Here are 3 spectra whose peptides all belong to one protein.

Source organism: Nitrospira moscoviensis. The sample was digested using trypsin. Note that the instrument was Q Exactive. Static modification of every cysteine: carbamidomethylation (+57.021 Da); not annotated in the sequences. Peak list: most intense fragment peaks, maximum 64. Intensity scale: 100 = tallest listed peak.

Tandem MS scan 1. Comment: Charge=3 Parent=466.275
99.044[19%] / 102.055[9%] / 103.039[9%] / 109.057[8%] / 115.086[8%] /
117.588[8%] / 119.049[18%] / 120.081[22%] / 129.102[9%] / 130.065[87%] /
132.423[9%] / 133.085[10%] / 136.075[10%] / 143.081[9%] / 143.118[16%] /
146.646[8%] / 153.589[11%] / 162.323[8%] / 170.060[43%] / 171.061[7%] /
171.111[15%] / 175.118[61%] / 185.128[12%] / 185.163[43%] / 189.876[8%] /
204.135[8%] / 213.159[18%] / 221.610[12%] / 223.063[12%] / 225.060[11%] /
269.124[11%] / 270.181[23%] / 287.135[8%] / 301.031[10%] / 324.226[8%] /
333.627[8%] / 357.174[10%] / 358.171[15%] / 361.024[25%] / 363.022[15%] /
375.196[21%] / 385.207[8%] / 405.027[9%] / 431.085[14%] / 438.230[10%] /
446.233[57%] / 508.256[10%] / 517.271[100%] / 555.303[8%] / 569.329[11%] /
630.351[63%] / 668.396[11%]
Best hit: LVGLADVVIAAAER
P(correct): 99%
Ion assignments: imm E 102.055, int. AA-CO 115.086, int. AA 143.081, int. GL-CO 143.118, int. GL 171.111, y1 175.118, int. LA 185.128, a2 185.163, b2 213.159, b3 270.181, y2-NH3 287.135, int. GLAD 357.174, y3-NH3 358.171, y3 375.196, int. ADVV 385.207, y4 446.233, y5 517.271, b6 569.329, y6 630.351, b7 668.396

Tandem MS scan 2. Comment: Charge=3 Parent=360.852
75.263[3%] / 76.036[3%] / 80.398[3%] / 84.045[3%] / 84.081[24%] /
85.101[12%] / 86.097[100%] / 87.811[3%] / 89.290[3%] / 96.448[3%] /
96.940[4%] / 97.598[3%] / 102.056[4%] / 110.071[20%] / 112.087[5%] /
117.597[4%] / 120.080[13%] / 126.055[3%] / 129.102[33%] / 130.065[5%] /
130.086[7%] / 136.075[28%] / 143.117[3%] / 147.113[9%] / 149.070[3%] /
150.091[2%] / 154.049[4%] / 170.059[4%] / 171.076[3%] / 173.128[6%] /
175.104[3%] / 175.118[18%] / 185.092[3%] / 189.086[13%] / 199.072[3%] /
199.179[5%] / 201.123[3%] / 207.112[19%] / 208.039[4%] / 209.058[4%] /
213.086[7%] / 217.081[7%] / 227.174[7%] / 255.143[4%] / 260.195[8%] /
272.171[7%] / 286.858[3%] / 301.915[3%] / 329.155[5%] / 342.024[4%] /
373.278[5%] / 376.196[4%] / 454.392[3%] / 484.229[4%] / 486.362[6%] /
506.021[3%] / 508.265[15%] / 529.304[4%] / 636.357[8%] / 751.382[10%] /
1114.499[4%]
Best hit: LSEDKFWR
P(correct): 99%
Ion assignments: imm E-H2O 84.045, imm K-NH3 84.081, imm L/I 86.097, imm E 102.056, imm R-NH3 112.087, imm F 120.080, a2 173.128, y1 175.118, b2 201.123, y5++ 376.196, y7++ 484.229, y3 508.265, y4 636.357, y5 751.382

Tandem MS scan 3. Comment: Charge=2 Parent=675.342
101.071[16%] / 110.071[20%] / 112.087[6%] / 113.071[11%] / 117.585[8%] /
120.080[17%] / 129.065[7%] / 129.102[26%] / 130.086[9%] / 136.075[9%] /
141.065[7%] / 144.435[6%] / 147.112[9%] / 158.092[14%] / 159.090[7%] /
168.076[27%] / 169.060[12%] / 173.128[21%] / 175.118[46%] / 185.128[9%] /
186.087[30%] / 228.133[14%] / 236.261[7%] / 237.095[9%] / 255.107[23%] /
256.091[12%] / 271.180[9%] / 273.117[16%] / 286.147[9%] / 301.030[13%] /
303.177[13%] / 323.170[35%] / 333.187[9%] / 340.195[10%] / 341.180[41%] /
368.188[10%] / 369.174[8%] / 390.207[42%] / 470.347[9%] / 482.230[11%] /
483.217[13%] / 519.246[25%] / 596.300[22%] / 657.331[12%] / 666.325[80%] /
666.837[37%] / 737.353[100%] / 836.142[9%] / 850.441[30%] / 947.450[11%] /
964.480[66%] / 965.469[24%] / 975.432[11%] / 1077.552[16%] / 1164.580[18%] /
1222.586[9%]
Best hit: QGSINLAFESQR
P(correct): 99%
Ion assignments: a1 101.071, imm R-NH3 112.087, imm F 120.080, a2 158.092, b2-H2O 168.076, b2-NH3 169.060, y1 175.118, int. LA 185.128, b2 186.087, int. IN 228.133, b3-H2O 255.107, b3-NH3 256.091, b3 273.117, y2-NH3 286.147, y2 303.177, b4-H2O 368.188, b4-NH3 369.174, y3 390.207, b5-H2O 482.230, b5-NH3 483.217, y4 519.246, b6-NH3 596.300, y5 666.325, precursor-NH3++ 666.837, y6 737.353, y7 850.441, y8-NH3 947.450, y8 964.480, y9 1077.552, y10 1164.580

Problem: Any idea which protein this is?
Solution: Type 2 DNA topoisomerase 6 subunit A (top6A, A0A0K2GCU4).

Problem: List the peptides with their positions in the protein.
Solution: LVGLADVVIAAAER (15-28), LSEDKFWR (204-211), QGSINLAFESQR (262-273).

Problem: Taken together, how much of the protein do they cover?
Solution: Coverage by residue: 34 of 367 (9%).